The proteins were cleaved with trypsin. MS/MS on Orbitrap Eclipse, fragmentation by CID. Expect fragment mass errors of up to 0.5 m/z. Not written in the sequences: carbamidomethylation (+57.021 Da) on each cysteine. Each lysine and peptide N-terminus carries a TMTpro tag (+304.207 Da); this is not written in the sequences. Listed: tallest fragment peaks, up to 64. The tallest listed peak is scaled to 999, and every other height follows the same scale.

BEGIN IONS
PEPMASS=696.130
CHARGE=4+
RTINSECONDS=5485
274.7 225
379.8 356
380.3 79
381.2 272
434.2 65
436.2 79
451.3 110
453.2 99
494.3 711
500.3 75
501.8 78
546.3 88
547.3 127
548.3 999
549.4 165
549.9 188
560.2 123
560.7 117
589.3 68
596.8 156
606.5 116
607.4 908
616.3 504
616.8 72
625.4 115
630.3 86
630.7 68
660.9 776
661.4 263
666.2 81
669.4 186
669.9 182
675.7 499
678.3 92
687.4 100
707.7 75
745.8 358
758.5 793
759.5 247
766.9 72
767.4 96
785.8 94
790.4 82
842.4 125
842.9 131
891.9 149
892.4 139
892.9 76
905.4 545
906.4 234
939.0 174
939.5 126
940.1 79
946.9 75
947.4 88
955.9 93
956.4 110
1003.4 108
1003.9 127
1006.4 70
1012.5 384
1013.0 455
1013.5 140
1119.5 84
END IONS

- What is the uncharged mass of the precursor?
  With 1.00728 as the proton mass, (m/z − 1.00728) × 4 = 2780.491 Da.

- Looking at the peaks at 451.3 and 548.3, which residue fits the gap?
  gap=97.0; residue=proline (P); residue mass=97.1

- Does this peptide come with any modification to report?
  None.

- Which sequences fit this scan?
  ELNEDPSCTGYIVQLPLPK - firm

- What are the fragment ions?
  y2²⁺ or b2²⁺ 274.7 | y4²⁺ 379.8 | y5²⁺ 436.2 | y1 451.3 | y6²⁺ 500.3 | b6²⁺ 501.8 | b2 547.3 | y2 548.3 | y2+i 549.4 | y7²⁺ 549.9 | y8²⁺ 606.5 | y3 661.4 | b9²⁺ 675.7 | y4 758.5 | y4+i 759.5 | y11²⁺ 766.9 | b11²⁺ 785.8 | b4 790.4 | b12²⁺ 842.9 | b13²⁺ 891.9 | b5 905.4 | b5+i 906.4 | y14²⁺ 939.0 | b14-H2O²⁺ 946.9 | b14²⁺ 955.9 | b15²⁺ 1013.0

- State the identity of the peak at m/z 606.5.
  The peak at m/z 606.5 is the ion y8²⁺, which here means the last 8 residues (IVQLPLPK), charge 2+.